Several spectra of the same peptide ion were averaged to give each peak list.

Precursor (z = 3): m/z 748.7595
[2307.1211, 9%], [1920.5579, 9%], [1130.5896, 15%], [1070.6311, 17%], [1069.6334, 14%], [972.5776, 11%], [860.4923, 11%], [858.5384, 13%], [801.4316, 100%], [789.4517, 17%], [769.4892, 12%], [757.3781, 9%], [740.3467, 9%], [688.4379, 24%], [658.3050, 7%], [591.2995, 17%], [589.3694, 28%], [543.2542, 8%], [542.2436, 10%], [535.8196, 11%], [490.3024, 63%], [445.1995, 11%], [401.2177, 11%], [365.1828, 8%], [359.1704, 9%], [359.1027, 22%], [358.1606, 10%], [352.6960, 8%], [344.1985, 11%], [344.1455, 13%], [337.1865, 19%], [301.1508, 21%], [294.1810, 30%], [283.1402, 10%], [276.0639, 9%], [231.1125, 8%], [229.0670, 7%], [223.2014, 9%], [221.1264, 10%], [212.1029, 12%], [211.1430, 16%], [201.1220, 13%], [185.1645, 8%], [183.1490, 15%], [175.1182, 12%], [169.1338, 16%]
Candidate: KYIN(+0.98)IGVAVDTPNGLVVPVFK
Probability correct: 0.90
Could also be: -
Modified residues: deamidation on N4 | Formula: C106H170N24O29 | Explained intensity: 35% | Bond coverage: 9 of 20 | Protein: Dihydrolipoyllysine-residue acetyltransferase component of pyruvate dehydrogenase complex (aceF, P06959) | Protein's organism: Escherichia coli | Order taken from the database: K1-V7, V9-T11, G14-L15, P18-V19, F20-K21
Peak annotations: y2 (294.1810) | b6-NH3²⁺ (337.1865) | internal PVF (344.1985) | y4 (490.3024) | y5 (589.3694) | y6 (688.4379) | b7 (789.4517) | y8 (858.5384) | b8 (860.4923) | y9 (972.5776) | y10 (1069.6334) | y10+i (1070.6311)

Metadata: organism=Escherichia coli. The fragments were produced by HCD.